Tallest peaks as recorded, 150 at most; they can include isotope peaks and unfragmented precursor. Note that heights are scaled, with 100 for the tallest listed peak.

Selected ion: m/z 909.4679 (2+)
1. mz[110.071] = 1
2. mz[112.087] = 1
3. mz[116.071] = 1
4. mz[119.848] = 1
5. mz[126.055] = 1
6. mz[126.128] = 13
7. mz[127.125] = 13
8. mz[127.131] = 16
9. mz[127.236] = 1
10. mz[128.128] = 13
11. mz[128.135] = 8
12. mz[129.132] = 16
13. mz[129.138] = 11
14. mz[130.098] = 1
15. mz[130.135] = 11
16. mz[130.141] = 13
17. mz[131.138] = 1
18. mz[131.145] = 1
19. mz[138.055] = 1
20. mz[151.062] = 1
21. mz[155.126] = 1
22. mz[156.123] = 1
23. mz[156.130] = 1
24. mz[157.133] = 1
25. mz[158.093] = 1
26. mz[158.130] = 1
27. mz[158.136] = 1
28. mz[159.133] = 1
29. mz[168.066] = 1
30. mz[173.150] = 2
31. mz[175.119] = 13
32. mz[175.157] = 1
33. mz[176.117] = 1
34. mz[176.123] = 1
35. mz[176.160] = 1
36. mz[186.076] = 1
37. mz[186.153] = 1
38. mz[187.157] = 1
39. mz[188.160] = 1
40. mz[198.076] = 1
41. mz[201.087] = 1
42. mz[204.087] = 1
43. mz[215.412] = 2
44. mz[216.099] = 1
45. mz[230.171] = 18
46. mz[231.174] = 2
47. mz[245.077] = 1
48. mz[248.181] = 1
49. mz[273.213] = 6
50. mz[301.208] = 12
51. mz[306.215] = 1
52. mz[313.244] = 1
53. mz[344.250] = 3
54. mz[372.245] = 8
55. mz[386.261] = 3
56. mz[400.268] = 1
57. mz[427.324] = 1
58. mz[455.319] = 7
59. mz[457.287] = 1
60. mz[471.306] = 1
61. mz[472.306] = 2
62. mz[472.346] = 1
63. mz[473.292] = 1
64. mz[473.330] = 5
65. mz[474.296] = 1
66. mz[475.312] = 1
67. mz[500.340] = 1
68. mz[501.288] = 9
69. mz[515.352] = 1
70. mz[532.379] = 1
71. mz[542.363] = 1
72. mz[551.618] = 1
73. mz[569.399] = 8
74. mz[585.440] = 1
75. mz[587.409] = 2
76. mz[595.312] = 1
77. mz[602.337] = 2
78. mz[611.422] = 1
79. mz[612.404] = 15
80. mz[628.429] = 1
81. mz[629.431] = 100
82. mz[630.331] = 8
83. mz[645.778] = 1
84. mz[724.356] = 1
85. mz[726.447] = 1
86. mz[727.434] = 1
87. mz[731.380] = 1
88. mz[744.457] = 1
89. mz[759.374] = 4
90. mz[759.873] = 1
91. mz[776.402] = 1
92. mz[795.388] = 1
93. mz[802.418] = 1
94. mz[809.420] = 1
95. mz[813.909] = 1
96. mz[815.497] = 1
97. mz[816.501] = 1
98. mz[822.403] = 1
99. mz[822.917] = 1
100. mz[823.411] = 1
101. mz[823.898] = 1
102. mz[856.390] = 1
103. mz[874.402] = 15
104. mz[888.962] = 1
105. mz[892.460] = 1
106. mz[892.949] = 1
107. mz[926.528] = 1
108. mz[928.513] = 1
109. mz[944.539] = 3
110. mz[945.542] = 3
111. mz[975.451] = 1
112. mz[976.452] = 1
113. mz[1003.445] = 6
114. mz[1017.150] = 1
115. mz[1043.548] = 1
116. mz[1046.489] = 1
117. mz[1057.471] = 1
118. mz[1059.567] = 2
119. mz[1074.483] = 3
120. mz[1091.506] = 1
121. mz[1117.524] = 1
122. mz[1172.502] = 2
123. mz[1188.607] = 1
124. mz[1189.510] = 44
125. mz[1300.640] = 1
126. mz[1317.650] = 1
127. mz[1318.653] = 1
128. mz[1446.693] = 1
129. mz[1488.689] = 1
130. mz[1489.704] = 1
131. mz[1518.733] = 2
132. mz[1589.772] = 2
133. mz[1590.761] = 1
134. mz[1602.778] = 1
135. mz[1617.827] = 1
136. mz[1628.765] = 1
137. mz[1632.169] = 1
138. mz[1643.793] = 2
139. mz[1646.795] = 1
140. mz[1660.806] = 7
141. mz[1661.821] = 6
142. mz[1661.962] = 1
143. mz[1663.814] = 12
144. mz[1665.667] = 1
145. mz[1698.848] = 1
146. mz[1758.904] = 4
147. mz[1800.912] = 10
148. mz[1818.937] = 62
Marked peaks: R-17 immonium at 112.09; reporter at 126.13; reporter at 127.13; reporter at 127.13; reporter at 128.13; reporter at 128.14; reporter at 129.13; reporter at 129.14; reporter at 130.14; reporter at 130.14; reporter at 131.14; reporter at 131.15; y1-17 at 158.09; y1 at 175.12; y1 iso1 at 176.12; int. AE at 201.09; cleaved tag at 230.17; cleaved tag iso1 at 231.17; int. ED at 245.08; a1 at 273.21; b1 at 301.21; a2 at 344.25; b2 at 372.25; int. PK(+229.16)-28 at 427.32; int. PK(+229.16) at 455.32; a3 at 473.29; b3 at 501.29; y2-17 at 515.35; y2 at 532.38; a4 at 602.34; y3-18 at 611.42; y3-17 at 612.40; y3 at 629.43; b4 at 630.33; y4-18 at 726.45; y4-17 at 727.43; a5 at 731.38; y4 at 744.46; b5 at 759.37; y5 at 815.50; b6-18 at 856.39; b6 at 874.40; y6-18 at 926.53; y6 at 944.54; y6 iso1 at 945.54; a7 at 975.45; b7 at 1003.45; a8 at 1046.49; y7 at 1059.57; b8 at 1074.48; y8 at 1188.61; b9 at 1189.51; y9 at 1317.65; y10 at 1446.69
Peptide: (+229.16)-AAEEEDEADPK(+229.16)R 99%
Mods: a TMT 6/10/11-plex tag on the N-terminus and a TMT 6/10/11-plex tag on K11
Formula: C70[13C]8H126N18[15N]2O29
Theoretical neutral mass: 1816.9209 Da
Matched intensity: 71%
Cleavages seen: 11 of 11
Protein match: Parathymosin (PTMS, P20962)
Precursor neutral mass: 1816.921 Da

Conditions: organism=Homo sapiens. Sample conditions: strain: iPSC line with NKX2-1 GFP and SFTPC tdTomato reporters; material: iPSC-derived alveolar epithelial type 2 cells; genotype: doxycycline-inducible KRAS G12D in AAVS1; extract: whole proteome; tmt mix: doxycycline vs vehicle. The proteins underwent trypsin digestion. The instrument in this experiment was Q Exactive HF-X. The peak lists were processed by MaxQuant, which moves fragments of known charge to their 1+ m/z.